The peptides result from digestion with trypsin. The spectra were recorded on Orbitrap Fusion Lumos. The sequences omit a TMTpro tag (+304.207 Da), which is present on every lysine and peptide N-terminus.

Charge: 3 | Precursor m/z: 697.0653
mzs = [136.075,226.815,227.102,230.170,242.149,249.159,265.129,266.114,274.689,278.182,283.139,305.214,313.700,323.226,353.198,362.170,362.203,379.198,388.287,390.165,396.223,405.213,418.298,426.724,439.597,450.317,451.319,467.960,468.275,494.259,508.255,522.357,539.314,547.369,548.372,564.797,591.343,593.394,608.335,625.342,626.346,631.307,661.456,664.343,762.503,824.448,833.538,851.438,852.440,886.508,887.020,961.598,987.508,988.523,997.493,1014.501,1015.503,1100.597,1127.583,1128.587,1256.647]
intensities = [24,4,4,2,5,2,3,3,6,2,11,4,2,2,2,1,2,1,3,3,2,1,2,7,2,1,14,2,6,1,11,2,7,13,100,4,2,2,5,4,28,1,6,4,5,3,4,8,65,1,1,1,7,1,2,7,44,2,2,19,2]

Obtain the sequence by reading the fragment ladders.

Precursor (3+) at m/z 697.0653: neutral mass 2088.174 Da.

y series, C-terminal end first, starting from the mass of water plus a proton (19.018):
y1 451.319: +432.301 = K(+304.21)
y2 548.372: +97.053 = P
y3 661.456: +113.084 = L/I
y4 762.503: +101.047 = T
y5 833.538: +71.035 = A
y6 961.598: +128.060 = Q
Mass difference, last y ion to MH+: 1127.58 = a gap of unknown composition

Take a proton (1.007) as the start and read the b series from the N-terminus:
b1 468.275: +467.268 = Y with the terminal +304.21
b2 539.314: +71.039 = A
b3 626.346: +87.032 = S
b5 852.440: +226.094 = tentatively E + P, order unknown
b6 1015.503: +163.063 = Y
b7 1128.587: +113.084 = L/I
b8 1256.647: +128.060 = Q

Putting the steps together: YAS<gap 226.094>YLQATLPK. This is not a full sequence. I and L are not distinguished.

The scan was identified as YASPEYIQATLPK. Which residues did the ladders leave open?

PE weighs 226.095, for the gap of 226.094.
The peptide's calculated mass is 2088.175 Da.

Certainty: 0.99
Peak identities:
ion	m/z
imm(Y)	136.075
int. PE	227.102
int. IQ	242.149
y2(2+)	274.689
intact tag	305.214
int. PEY	390.165
int. YIQ	405.213
y1	451.319
b1	468.275
b2	539.314
y2	548.372
b3-H2O	608.335
b3	626.346
int. PEYIQ	631.307
y3	661.456
y4	762.503
a5	824.448
y5	833.538
b5	852.440
y6	961.598
a6	987.508
b6-H2O	997.493
b6	1015.503
a7	1100.597
b7	1128.587
b8	1256.647